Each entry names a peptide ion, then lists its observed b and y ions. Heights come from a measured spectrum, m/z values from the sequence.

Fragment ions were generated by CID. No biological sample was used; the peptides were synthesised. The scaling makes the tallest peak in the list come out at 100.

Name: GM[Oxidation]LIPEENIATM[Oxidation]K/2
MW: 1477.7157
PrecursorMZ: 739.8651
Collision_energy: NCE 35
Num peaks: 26
205.064 1 b(2)
294.148 1 y(2)
318.148 20 b(3)
395.196 1 y(3)
431.232 23 b(4)
466.233 1 y(4)
476.226 1 y(8)²⁺
524.753 3 y(9)²⁺
528.285 1 b(5)
579.317 1 y(5)
581.295 2 y(10)²⁺
637.837 1 y(11)²⁺
657.328 1 b(6)
693.360 1 y(6)
711.354 1 y(12)²⁺
786.370 1 b(7)
822.403 1 y(7)
900.413 1 b(8)
951.445 1 y(8)
1013.497 1 b(9)
1048.498 100 y(9)
1084.534 2 b(10)
1161.582 3 y(10)
1185.582 1 b(11)
1274.666 1 y(11)
1332.617 1 b(12)

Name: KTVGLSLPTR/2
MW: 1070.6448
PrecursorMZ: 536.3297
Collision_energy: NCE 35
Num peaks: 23
175.119 4 y(1)
230.150 10 b(2)
250.166 2 b(5)²⁺
276.167 4 y(2)
287.171 1 y(5)²⁺
329.218 6 b(3)
350.224 1 b(7)²⁺
372.224 1 y(7)²⁺
373.219 27 y(3)
386.240 4 b(4)
421.758 1 y(8)²⁺
472.282 2 y(9)²⁺
486.303 22 y(4)
499.324 24 b(5)
573.336 71 y(5)
586.356 6 b(6)
686.420 21 y(6)
699.440 14 b(7)
743.441 91 y(7)
796.493 1 b(8)
842.509 99 y(8)
897.540 4 b(9)
943.557 100 y(9)

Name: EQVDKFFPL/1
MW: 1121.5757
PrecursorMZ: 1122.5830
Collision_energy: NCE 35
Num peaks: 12
357.177 1 b(3)
376.223 1 y(3)
472.204 2 b(4)
523.292 1 y(4)
600.299 7 b(5)
651.386 7 y(5)
747.367 26 b(6)
766.413 7 y(6)
865.482 2 y(7)
894.436 100 b(7)
991.488 5 b(8)
993.540 2 y(8)

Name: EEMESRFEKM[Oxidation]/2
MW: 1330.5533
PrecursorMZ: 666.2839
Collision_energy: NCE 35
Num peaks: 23
259.092 18 b(2)
294.148 35 y(2)
381.658 1 b(6)²⁺
390.133 6 b(3)
407.200 16 y(6)²⁺
423.191 7 y(3)
455.192 2 b(7)²⁺
471.721 8 y(7)²⁺
519.176 8 b(4)
537.241 100 y(8)²⁺
570.259 25 y(4)
583.761 27 b(9)²⁺
601.763 41 y(9)²⁺
606.208 2 b(5)
726.360 14 y(5)
762.309 23 b(6)
813.392 63 y(6)
909.377 28 b(7)
942.435 31 y(7)
1038.420 90 b(8)
1073.475 30 y(8)
1166.515 78 b(9)
1202.518 1 y(9)

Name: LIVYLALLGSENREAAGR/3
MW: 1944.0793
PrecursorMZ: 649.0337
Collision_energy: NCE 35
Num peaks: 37
227.175 7 b(2)
232.140 1 y(2)
252.132 1 y(5)²⁺
303.178 1 y(3)
326.244 4 b(3)
330.183 2 y(6)²⁺
374.215 3 y(4)
387.204 4 y(7)²⁺
451.726 3 y(8)²⁺
489.307 3 b(4)
495.242 9 y(9)²⁺
503.257 4 y(5)
523.752 34 y(10)²⁺
580.294 8 y(11)²⁺
602.391 7 b(5)
636.836 24 y(12)²⁺
659.358 1 y(6)
672.355 12 y(13)²⁺
673.428 9 b(6)
721.922 1 b(13)²⁺
728.897 6 y(14)²⁺
773.401 3 y(7)
786.443 6 b(14)²⁺
786.512 6 b(7)
810.429 24 y(15)²⁺
857.480 4 b(16)²⁺
859.963 100 y(16)²⁺
899.596 15 b(8)
902.444 1 y(8)
916.505 4 y(17)²⁺
956.618 3 b(9)
989.476 1 y(9)
1043.650 1 b(10)
1046.497 1 y(10)
1172.693 1 b(11)
1286.735 1 b(12)
1456.787 1 y(14)

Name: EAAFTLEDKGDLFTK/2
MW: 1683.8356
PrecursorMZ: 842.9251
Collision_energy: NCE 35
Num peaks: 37
248.160 9 y(2)
272.124 8 b(3)
395.229 19 y(3)
404.732 1 y(7)²⁺
419.193 4 b(4)
462.245 1 y(8)²⁺
503.248 5 b(9)²⁺
508.313 79 y(4)
520.240 4 b(5)
526.767 3 y(9)²⁺
531.759 1 b(10)²⁺
583.309 7 y(10)²⁺
589.272 3 b(11)²⁺
623.340 9 y(5)
633.832 31 y(11)²⁺
680.361 60 y(6)
707.367 77 y(12)²⁺
719.348 1 b(13)²⁺
742.885 76 y(13)²⁺
762.367 9 b(7)
769.872 8 b(14)²⁺
778.404 33 y(14)²⁺
808.456 100 y(7)
877.394 17 b(8)
923.483 71 y(8)
1005.489 5 b(9)
1052.526 98 y(9)
1062.510 5 b(10)
1165.610 81 y(10)
1177.537 84 b(11)
1266.658 89 y(11)
1290.621 18 b(12)
1413.726 17 y(12)
1437.690 21 b(13)
1484.763 4 y(13)
1538.737 11 b(14)
1555.800 1 y(14)

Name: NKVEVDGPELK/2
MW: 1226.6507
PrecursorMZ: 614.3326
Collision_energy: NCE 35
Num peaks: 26
243.145 20 b(2)
260.197 12 y(2)
272.160 1 y(5)²⁺
342.214 31 b(3)
343.179 4 b(6)²⁺
379.208 1 y(7)²⁺
389.239 1 y(3)
420.217 1 b(8)²⁺
471.256 11 b(4)
484.738 1 b(9)²⁺
486.292 5 y(4)
493.264 1 y(9)²⁺
541.280 1 b(10)²⁺
543.314 69 y(5)
557.311 15 y(10)²⁺
570.325 12 b(5)
658.341 23 y(6)
685.352 44 b(6)
742.373 3 b(7)
757.409 24 y(7)
839.426 1 b(8)
886.452 98 y(8)
968.468 20 b(9)
985.520 100 y(9)
1081.552 9 b(10)
1113.615 1 y(10)

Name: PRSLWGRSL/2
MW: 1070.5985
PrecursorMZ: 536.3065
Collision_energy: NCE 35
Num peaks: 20
219.134 23 y(2)
254.161 26 b(2)
320.682 3 b(5)²⁺
341.193 8 b(3)
349.193 3 b(6)²⁺
366.214 4 y(6)²⁺
375.235 4 y(3)
427.243 91 b(7)²⁺
432.257 18 y(4)
454.277 19 b(4)
470.759 100 b(8)²⁺
487.780 25 y(8)²⁺
618.336 24 y(5)
640.357 35 b(5)
697.378 16 b(6)
731.420 17 y(6)
818.452 78 y(7)
853.479 11 b(7)
940.511 12 b(8)
974.553 1 y(8)

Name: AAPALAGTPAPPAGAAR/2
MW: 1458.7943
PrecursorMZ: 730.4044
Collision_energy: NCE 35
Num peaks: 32
240.134 1 b(3)
246.156 3 y(2)
311.171 2 b(4)
317.193 1 y(3)
374.215 3 y(4)
404.227 1 y(9)²⁺
424.255 9 b(5)
445.252 3 y(5)
483.262 2 y(11)²⁺
495.293 18 b(6)
542.305 3 y(6)
552.314 11 b(7)
575.322 3 y(13)²⁺
639.357 26 y(7)
653.362 58 b(8)
659.367 35 y(15)²⁺
710.394 4 y(8)
750.414 1 b(9)
807.447 100 y(9)
821.452 16 b(10)
908.495 18 y(10)
918.504 3 b(11)
965.516 23 y(11)
1015.557 2 b(12)
1036.553 14 y(12)
1086.594 2 b(13)
1143.616 3 b(14)
1149.637 3 y(13)
1214.653 8 b(15)
1220.675 1 y(14)
1285.690 3 b(16)
1317.727 1 y(15)

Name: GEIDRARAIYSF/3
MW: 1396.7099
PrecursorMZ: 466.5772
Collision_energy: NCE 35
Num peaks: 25
166.086 19 y(1)
187.071 2 b(2)
253.118 9 y(2)
286.145 1 b(5)²⁺
300.155 1 b(3)
321.664 1 b(6)²⁺
378.706 1 y(6)²⁺
399.714 2 b(7)²⁺
414.224 1 y(7)²⁺
415.182 1 b(4)
416.182 8 y(3)
435.233 3 b(8)²⁺
491.775 24 b(9)²⁺
492.275 12 y(8)²⁺
529.266 1 y(4)
549.788 2 y(9)²⁺
571.283 2 b(5)
573.307 41 b(10)²⁺
600.303 2 y(5)
606.330 7 y(10)²⁺
616.823 100 b(11)²⁺
642.321 1 b(6)
670.852 1 y(11)²⁺
798.422 1 b(7)
869.459 1 b(8)

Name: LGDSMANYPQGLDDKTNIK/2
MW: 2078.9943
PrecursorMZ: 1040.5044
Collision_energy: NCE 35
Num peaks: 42
373.172 1 b(4)
374.240 2 y(3)
475.287 4 y(4)
502.275 1 y(9)²⁺
504.212 1 b(5)
566.304 1 y(10)²⁺
575.249 2 b(6)
603.382 10 y(5)
614.830 2 y(11)²⁺
689.292 6 b(7)
696.362 2 y(12)²⁺
718.409 13 y(6)
753.383 2 y(13)²⁺
788.902 5 y(14)²⁺
803.364 1 b(15)²⁺
833.436 9 y(7)
852.356 13 b(8)
854.422 4 y(15)²⁺
897.938 32 y(16)²⁺
910.910 2 b(17)²⁺
946.520 5 y(8)
949.408 2 b(9)
955.452 6 y(17)²⁺
967.452 7 b(18)²⁺
983.962 1 y(18)²⁺
1003.542 13 y(9)
1077.467 3 b(10)
1131.600 2 y(10)
1134.488 1 b(11)
1228.653 100 y(11)
1247.573 3 b(12)
1362.599 6 b(13)
1391.717 18 y(12)
1477.626 6 b(14)
1505.759 11 y(13)
1576.797 5 y(14)
1605.721 1 b(15)
1706.769 1 b(16)
1707.837 1 y(15)
1794.869 1 y(16)
1820.812 1 b(17)
1933.896 1 b(18)

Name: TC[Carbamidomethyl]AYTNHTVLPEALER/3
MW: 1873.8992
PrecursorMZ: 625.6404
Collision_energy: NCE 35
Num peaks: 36
209.126 1 y(3)²⁺
262.086 9 b(2)
304.162 1 y(2)
333.123 4 b(3)
357.693 25 y(6)²⁺
414.235 7 y(7)²⁺
417.246 1 y(3)
424.671 2 b(7)²⁺
475.195 6 b(8)²⁺
488.283 6 y(4)
496.186 2 b(4)
514.293 1 y(9)²⁺
524.729 16 b(9)²⁺
581.271 12 b(10)²⁺
582.822 7 y(10)²⁺
597.234 3 b(5)
617.325 14 y(5)
639.844 1 y(11)²⁺
690.367 7 y(12)²⁺
694.319 1 b(12)²⁺
711.277 1 b(6)
714.378 46 y(6)
729.838 1 b(13)²⁺
771.899 25 y(13)²⁺
786.380 1 b(14)²⁺
807.418 100 y(14)²⁺
827.462 15 y(7)
848.336 2 b(7)
850.901 1 b(15)²⁺
887.433 4 y(15)²⁺
926.531 5 y(8)
949.383 1 b(8)
1027.578 3 y(9)
1048.452 6 b(9)
1161.536 9 b(10)
1164.637 1 y(10)

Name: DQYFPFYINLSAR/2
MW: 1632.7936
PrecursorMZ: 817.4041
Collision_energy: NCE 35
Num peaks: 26
244.093 6 b(2)
246.156 1 y(2)
333.188 3 y(3)
407.156 27 b(3)
446.272 1 y(4)
492.269 1 y(8)²⁺
540.795 3 y(9)²⁺
554.225 21 b(4)
560.315 8 y(5)
614.330 6 y(10)²⁺
651.277 1 b(5)
673.399 8 y(6)
695.861 4 y(11)²⁺
759.891 1 y(12)²⁺
798.346 2 b(6)
836.462 4 y(7)
961.409 5 b(7)
983.531 2 y(8)
1074.493 5 b(8)
1080.584 100 y(9)
1188.536 1 b(9)
1227.652 14 y(10)
1301.620 3 b(10)
1388.652 1 b(11)
1390.715 6 y(11)
1459.689 1 b(12)

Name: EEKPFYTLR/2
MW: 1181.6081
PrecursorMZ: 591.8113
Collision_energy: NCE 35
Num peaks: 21
175.119 1 y(1)
259.092 2 b(2)
288.203 2 y(2)
316.158 1 b(5)²⁺
350.195 1 y(5)²⁺
387.187 2 b(3)
389.251 7 y(3)
398.721 3 y(6)²⁺
448.213 1 b(7)²⁺
462.769 31 y(7)²⁺
484.240 1 b(4)
527.290 33 y(8)²⁺
552.314 5 y(4)
631.309 1 b(5)
699.382 3 y(5)
794.372 1 b(6)
796.435 100 y(6)
895.420 1 b(7)
924.530 5 y(7)
1008.504 1 b(8)
1053.573 1 y(8)